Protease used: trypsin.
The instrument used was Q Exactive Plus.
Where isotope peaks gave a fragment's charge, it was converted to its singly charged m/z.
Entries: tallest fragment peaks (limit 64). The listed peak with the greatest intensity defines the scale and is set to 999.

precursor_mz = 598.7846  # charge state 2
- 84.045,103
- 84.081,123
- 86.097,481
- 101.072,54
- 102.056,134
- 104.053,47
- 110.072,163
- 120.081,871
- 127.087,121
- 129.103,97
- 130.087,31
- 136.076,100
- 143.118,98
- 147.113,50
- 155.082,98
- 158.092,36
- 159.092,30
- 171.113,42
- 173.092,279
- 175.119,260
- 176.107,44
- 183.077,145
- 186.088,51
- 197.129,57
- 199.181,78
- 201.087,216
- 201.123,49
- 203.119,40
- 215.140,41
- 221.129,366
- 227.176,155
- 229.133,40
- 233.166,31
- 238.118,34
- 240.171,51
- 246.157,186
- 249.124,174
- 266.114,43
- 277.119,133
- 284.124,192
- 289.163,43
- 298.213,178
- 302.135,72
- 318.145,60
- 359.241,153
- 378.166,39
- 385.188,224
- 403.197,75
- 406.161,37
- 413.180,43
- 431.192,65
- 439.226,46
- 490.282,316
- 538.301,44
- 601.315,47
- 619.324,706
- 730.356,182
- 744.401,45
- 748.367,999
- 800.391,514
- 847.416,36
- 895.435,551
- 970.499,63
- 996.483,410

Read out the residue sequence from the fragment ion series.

Since the precursor at m/z 598.7846 has charge 2+, its neutral mass is 1195.555 Da.

y series, C-terminal end first, starting from the mass of water plus a proton (19.018):
y1 175.119: +156.101 = R
y2 246.157: +71.038 = A
y3 359.241: +113.084 = L/I
y4 490.282: +131.041 = M
y5 619.324: +129.042 = E
y6 748.367: +129.043 = E
y7 895.435: +147.068 = F
y8 996.483: +101.048 = T
Interval from the last y ion to the full peptide (MH+): 200.08 = a gap (could be A + E, in either order)

b ladder from the N-terminus, baseline proton = 1.007:
b2 201.087: +200.080 = a gap (could be A + E, in either order)
b3 302.135: +101.048 = T

Putting the steps together: [gap 200.080]TFEEMLAR. This is not a full sequence. Leu and Ile weigh the same, so both are written L.

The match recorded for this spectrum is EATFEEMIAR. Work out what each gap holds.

EA weighs 200.080, for the gap of 200.080.
Whole peptide: calculated 1195.554 Da, measured 1195.555.

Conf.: 99%
What each peak is:
m/z 84.045: E-H2O immonium
m/z 86.097: L/I immonium
m/z 102.056: a1
m/z 104.053: M immonium
m/z 120.081: F immonium
m/z 158.092: y1-NH3
m/z 173.092: a2
m/z 175.119: y1
m/z 183.077: b2-H2O
m/z 201.087: b2
m/z 221.129: int(TF-CO)
m/z 229.133: y2-NH3
m/z 246.157: y2
m/z 249.124: int(TF)
m/z 277.119: int(FE)
m/z 284.124: b3-H2O
m/z 302.135: b3
m/z 359.241: y3
m/z 378.166: int(TFE)
m/z 406.161: int(FEE)
m/z 431.192: b4-H2O
m/z 490.282: y4
m/z 601.315: y5-H2O
m/z 619.324: y5
m/z 730.356: y6-H2O
m/z 748.367: y6
m/z 895.435: y7
m/z 996.483: y8